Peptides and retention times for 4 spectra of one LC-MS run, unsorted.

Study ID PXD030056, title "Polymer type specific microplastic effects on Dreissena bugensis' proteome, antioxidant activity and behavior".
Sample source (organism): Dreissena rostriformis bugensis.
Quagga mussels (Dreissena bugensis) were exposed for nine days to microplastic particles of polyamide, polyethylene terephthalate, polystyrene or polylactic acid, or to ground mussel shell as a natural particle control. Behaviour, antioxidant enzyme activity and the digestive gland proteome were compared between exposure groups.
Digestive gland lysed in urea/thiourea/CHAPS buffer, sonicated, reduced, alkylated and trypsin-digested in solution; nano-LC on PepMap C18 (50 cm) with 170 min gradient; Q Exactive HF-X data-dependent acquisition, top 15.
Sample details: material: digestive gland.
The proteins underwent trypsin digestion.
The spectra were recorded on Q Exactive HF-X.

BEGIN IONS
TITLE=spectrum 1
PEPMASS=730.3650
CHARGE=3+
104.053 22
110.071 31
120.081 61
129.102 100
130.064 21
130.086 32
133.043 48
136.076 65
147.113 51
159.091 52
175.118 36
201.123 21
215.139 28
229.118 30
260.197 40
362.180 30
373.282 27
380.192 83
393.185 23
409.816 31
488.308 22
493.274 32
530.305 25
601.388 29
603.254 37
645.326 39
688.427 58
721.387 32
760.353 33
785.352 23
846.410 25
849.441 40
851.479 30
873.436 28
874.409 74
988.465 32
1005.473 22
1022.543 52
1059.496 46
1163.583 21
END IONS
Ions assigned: 147.113 y1+ | 260.197 y2+ | 373.282 y3+ | 488.308 y4+ | 601.388 y5+ | 688.427 y6+ | 851.479 y7+ | 1022.543 y9+ | 380.192 b3+ | 493.274 b4+ | 721.387 b6+ | 849.441 b8+ | 129.102 y1-H2O+ | 130.086 y1-NH3+ | 1163.583 y11-NH3+ | 362.180 b3-H2O+ | 215.139 a2+ | 201.123 internal SL | 229.118 internal LD | 110.071 H immonium | 133.043 C(cam) immonium | 136.076 Y immonium
Best candidate: ELHILDAGC[Carbamidomethyl]GTGNYSLDLLK (confident, 99%)
Elution time: 124.3 minutes

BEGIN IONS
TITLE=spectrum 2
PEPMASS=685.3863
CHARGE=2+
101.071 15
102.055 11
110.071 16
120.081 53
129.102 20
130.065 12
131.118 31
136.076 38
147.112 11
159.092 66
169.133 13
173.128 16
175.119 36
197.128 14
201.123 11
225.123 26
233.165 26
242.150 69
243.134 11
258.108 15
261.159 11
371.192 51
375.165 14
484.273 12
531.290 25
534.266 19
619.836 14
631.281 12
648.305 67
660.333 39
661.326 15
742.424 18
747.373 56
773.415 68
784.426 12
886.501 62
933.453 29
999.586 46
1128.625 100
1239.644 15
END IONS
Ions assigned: 175.119 y1+ | 531.290 y4+ | 660.333 y5+ | 773.415 y6+ | 886.501 y7+ | 999.586 y8+ | 1128.625 y9+ | 242.150 b2+ | 371.192 b3+ | 484.273 b4+ | 1239.644 y10-NH3+ | 619.836 y10-H2O++ | 225.123 b2-NH3+ | 243.134 internal Q[Deamidated]L | 258.108 internal QQ[Deamidated] | 101.071 Q immonium | 102.055 E immonium
Best candidate: IQQ[Deamidated]LLLENLER (confident, 99%)
Elution time: 110.6 minutes

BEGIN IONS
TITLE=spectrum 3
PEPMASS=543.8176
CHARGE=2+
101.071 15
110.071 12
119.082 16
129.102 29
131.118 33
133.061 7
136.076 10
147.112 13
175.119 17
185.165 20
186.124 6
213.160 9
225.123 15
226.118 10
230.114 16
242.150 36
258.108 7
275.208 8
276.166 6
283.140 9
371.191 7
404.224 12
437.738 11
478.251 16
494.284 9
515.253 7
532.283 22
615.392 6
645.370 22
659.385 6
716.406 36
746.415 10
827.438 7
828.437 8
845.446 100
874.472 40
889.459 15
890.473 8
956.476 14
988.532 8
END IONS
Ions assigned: 175.119 y1+ | 659.385 y6+ | 746.415 y7+ | 874.472 y9+ | 437.738 y9++ | 494.284 y10++ | 213.160 b2+ | 185.165 a2+
Best candidate: VLGASAVKGER (confident, 99%)
Elution time: 41.6 minutes

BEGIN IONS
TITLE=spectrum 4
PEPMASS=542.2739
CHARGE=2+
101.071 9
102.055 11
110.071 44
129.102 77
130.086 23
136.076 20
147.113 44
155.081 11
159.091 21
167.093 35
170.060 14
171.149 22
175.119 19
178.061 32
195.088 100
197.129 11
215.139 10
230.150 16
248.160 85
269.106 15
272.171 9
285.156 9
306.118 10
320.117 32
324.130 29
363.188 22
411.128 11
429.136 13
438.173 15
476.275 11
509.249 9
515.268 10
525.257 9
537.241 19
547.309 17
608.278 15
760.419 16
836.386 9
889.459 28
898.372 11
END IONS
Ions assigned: 147.113 y1+ | 248.160 y2+ | 363.188 y3+ | 476.275 y4+ | 547.309 y5+ | 760.419 y7+ | 889.459 y8+ | 195.088 b2+ | 324.130 b3+ | 438.173 b4+ | 537.241 b5+ | 608.278 b6+ | 836.386 b8+ | 129.102 y1-H2O+ | 130.086 y1-NH3+ | 230.150 y2-H2O+ | 306.118 b3-H2O+ | 167.093 a2+ | 509.249 a5+ | 285.156 internal NVA | 102.055 E immonium | 110.071 H immonium
Best candidate: GHENVALDTK (confident, 99%)
Elution time: 41.3 minutes